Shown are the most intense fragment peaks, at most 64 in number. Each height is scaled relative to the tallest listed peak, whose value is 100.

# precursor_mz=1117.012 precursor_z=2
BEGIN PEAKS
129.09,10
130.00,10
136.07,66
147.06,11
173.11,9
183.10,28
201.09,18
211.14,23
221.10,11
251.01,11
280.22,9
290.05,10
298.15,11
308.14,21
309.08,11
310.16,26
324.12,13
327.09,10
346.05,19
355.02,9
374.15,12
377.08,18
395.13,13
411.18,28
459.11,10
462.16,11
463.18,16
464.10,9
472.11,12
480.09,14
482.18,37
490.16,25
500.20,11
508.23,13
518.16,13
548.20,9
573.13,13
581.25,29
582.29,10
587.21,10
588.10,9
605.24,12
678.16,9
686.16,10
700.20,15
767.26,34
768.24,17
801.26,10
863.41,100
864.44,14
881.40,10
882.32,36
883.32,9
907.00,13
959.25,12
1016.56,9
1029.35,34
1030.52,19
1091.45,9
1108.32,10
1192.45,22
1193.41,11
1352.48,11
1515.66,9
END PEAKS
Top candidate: LSYGSPLYC(cam)YFDGEVATYK (firm, 99%)
Share of listed intensity explained: 65%; Order taken from the database: L1-S2, Y3-G4, G13-E14
Fragment assignments: 863.41 [b8-H2O or y14 2+] | 136.07 [imm. Y] | 482.18 [y4] | 882.32 [y8] | 767.26 [y7] | 1029.35 [y9] | 581.25 [y5] | 183.10 [b2-H2O] | 411.18 [y3] | 310.16 [y2] | 490.16 [b5-H2O] | 1192.45 [y10] | 346.05 [b3-H2O] | 1030.52 [y9 13C] | 201.09 [b2] | 768.24 [y7 13C] | 700.20 [b7-H2O] | 480.09 [a5] | 907.00 [y15 2+] | 508.23 [b5] | 605.24 [b6] | 1193.41 [y10 13C] | 1352.48 [y11] | 147.06 [y1] | 587.21 [b6-H2O] | 129.09 [y1-H2O] | 881.40 [b8] | 582.29 [y5 13C] | 173.11 [a2] | 883.32 [y8 13C] | 1515.66 [y12]

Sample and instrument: The study's record names Drosophila melanogaster and Homo sapiens. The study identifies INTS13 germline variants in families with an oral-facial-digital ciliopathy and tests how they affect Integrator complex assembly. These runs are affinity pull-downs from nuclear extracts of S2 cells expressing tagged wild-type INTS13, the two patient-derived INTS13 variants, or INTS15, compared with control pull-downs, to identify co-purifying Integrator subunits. The enzyme used for digestion was trypsin. Instrument | Orbitrap Fusion. Fragments were measured at unit resolution, so match them within 0.5 m/z.